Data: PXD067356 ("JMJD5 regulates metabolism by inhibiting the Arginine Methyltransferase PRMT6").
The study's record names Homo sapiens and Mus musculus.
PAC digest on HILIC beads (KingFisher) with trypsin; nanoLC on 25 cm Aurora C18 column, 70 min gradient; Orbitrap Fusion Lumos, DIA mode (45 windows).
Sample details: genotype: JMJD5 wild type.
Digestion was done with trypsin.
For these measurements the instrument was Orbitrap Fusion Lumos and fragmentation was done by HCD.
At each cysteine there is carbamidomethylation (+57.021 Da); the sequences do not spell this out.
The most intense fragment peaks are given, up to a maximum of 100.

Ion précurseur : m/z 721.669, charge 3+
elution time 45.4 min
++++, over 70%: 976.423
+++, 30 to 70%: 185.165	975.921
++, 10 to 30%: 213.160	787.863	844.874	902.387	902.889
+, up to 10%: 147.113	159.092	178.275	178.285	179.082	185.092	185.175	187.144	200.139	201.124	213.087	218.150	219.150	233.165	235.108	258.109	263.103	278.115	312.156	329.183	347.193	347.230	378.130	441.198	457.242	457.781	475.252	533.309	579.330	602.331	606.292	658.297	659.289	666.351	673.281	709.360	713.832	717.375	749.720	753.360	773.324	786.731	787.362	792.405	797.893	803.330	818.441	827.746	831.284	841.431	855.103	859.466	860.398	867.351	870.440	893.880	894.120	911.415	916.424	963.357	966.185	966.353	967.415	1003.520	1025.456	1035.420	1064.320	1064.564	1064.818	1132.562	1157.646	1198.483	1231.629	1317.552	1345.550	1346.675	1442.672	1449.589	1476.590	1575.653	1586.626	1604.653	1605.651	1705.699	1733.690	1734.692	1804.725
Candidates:
- LVFDDMPRSADYFMQEAK, probability 99%
Modified residues: none | Formula: C96H143N23O30S2 | Calculated monoisotopic mass: 2161.9813 Da | Intensity explained: 73% | Bond coverage: 13 of 17 | Protein's organism: Homo sapiens | Measured neutral mass: 2161.985 Da | Residues the ladder does not order: P7-D11
Peak labels:
ion	m/z
y1	147.113
y2	218.150
y3	347.193
y5	606.292
y6	753.360
y7	916.424
y12	1442.672
y13^2+	787.362
y15^2+	902.387
y16^2+	975.921
y17^2+	1025.456
b2	213.160
b4	475.252
b14^2+	844.874
y2-18	200.139
y2-17	201.124
y3-18	329.183
y15-17^2+	893.880
y16-17^2+	967.415
b4-18	457.242
a2	185.165
int. FD-28	235.108
int. QE	258.109
int. FD	263.103
int. FDD	378.130
y13^2+ M+1	787.863
y15^2+ M+1	902.889
y16^2+ M+1	976.423